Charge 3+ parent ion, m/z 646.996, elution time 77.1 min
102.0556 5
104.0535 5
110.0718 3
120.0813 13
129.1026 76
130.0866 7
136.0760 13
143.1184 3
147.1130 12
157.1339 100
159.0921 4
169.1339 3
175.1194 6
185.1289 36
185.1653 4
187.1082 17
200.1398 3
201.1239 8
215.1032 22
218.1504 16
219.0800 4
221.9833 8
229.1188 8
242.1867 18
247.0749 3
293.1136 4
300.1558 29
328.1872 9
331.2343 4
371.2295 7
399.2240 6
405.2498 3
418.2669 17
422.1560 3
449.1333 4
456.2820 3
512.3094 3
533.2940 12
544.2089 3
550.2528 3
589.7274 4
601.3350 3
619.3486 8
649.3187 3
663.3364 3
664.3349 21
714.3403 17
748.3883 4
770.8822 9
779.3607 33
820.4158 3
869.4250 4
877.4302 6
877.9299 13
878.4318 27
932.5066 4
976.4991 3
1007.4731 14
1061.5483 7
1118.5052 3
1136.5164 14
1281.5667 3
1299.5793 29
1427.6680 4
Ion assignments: 157.1339 -> a2, 129.1026 -> y1-H2O, 185.1289 -> b2, 779.3607 -> y7, 300.1558 -> b3, 1299.5793 -> y11, 878.4318 -> y8, 215.1032 -> internal DV, 664.3349 -> y6, 242.1867 -> internal LK, 187.1082 -> internal DV-CO, 714.3403 -> y12++, 418.2669 -> y4, 218.1504 -> y2, 1007.4731 -> y9, 1136.5164 -> y10, 877.9299 -> y15++, 136.0760 -> imm. Y, 533.2940 -> y5, 147.1130 -> y1, 328.1872 -> internal LDV, 770.8822 -> y13++, 201.1239 -> y2-NH3, 229.1188 -> internal LD, 1061.5483 -> b9, 371.2295 -> a4, 130.0866 -> y1-NH3, 399.2240 -> b4, 104.0535 -> imm. M, 102.0556 -> imm. E, 449.1333 -> internal DMDS, 869.4250 -> y15-NH3++, 932.5066 -> b8, 331.2343 -> y3, 293.1136 -> internal YE, 1427.6680 -> y12, 219.0800 -> internal DM-CO, 820.4158 -> y14++, 247.0749 -> internal DM, 512.3094 -> b5, 200.1398 -> y2-H2O, 1281.5667 -> y11-H2O, 456.2820 -> internal DVLK, 422.1560 -> internal YEE, 550.2528 -> internal KYEE, 1118.5052 -> y10-H2O, 405.2498 -> internal LKY
First choice: ALDVLKYEEVDMDSLAK
Confidence: 99%
Other candidates: nothing close
Matched intensity: 89%
Backbone bonds with an ion: 15 of 16
Organism: Homo sapiens
Order taken from the database: A1-L2

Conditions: Biological source: Homo sapiens. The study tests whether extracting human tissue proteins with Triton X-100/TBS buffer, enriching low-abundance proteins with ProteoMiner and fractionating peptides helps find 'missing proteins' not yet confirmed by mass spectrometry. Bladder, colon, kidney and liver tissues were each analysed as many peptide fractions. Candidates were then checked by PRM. Sample details: material: kidney tissue; method: LC-MS/MS, Q Exactive HF. Proteolysis: trypsin. Fragmentation mode: HCD.